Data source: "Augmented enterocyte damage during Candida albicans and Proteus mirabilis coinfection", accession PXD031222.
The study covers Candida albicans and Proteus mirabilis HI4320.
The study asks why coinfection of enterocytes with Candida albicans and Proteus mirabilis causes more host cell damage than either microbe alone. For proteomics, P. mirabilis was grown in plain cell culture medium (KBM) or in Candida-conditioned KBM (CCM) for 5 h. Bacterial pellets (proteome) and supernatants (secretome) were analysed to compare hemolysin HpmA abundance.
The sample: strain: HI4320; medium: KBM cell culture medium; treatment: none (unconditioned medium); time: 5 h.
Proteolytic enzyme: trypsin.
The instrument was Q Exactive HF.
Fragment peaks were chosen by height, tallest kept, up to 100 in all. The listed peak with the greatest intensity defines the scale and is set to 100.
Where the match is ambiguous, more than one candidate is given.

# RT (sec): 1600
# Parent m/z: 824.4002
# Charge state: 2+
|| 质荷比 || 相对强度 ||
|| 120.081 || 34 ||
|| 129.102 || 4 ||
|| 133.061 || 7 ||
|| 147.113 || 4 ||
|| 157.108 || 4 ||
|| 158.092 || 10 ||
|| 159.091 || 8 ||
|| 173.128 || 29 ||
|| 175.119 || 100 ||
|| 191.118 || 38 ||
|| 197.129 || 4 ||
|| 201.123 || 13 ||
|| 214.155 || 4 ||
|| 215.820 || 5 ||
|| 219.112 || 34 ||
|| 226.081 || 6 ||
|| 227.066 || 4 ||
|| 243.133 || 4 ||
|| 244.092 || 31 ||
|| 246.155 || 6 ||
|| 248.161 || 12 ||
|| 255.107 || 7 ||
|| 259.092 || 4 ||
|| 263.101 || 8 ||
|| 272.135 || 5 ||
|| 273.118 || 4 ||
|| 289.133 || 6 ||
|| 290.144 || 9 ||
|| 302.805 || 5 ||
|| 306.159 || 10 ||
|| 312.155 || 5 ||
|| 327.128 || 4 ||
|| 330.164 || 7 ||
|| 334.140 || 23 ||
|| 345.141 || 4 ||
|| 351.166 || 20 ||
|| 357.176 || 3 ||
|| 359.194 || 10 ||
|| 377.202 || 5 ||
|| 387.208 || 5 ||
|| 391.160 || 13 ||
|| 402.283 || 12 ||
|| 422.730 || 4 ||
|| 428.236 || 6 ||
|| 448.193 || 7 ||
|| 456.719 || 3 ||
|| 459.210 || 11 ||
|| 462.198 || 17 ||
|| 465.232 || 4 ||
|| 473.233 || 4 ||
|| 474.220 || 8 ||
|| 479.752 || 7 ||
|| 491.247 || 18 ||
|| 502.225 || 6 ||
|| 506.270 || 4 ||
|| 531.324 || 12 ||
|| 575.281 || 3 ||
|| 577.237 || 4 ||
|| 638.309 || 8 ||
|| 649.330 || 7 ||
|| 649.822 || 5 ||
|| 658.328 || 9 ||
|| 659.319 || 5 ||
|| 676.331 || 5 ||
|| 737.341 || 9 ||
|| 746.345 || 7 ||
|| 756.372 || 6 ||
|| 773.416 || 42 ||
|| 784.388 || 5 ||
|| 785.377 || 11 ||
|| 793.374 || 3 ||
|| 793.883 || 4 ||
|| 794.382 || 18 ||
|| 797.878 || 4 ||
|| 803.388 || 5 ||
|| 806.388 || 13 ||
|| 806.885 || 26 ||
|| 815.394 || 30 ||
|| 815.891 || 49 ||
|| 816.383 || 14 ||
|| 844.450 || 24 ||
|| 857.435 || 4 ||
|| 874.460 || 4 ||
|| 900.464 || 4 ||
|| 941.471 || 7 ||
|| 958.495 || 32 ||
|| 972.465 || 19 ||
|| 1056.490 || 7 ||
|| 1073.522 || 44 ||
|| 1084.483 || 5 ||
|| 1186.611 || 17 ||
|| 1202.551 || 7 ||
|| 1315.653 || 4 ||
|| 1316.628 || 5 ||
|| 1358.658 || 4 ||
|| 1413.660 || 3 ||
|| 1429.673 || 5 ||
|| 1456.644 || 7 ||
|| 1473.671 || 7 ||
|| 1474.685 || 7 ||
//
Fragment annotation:
| m/z | ion |
|---|---|
| 175.12 | y1 +R |
| 290.14 | y2 +D |
| 575.28 | y4 +ER |
| 676.33 | y5 +T |
| 201.12 | b2 +SI |
| 330.16 | b3 +E |
| 459.21 | b4 +E |
| 857.44 | b7 +IER |
| 972.47 | b8 +D |
| 1073.52 | b9 +T |
| 1202.55 | b10 +E |
| 1358.66 | b11 +R |
| 1473.67 | b12 +D |
| 737.34 | b12^2 |
| 157.11 | y1-H2O |
| 158.09 | y1-NH3 |
| 272.14 | y2-H2O |
| 273.12 | y2-NH3 |
| 428.24 | y3-H2O |
| 658.33 | y5-H2O |
| 659.32 | y5-NH3 |
| 465.23 | y7-H2O^2 |
| 1429.67 | y11-H2O |
| 312.16 | b3-H2O |
| 1056.49 | b9-NH3 |
| 1456.64 | b12-NH3 |
| 173.13 | a2 |
| 815.39 | prec-H2O^2 |
| 815.89 | prec-NH3^2 |
| 502.23 | internal-ERDT |
| 1474.69 | b12 isotope |
Best hit: SIEEIERDTERDR (confidence 0.99)
PTMs: none | Molecular formula: C65H110N22O28 | Error: -0.1 ppm | Bonds covered: 9 of 12 | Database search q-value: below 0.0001 | Protein's organism: Proteus mirabilis | Neutral mass: 1646.786 Da | Order not shown by the fragments: S1-I2, I5-R7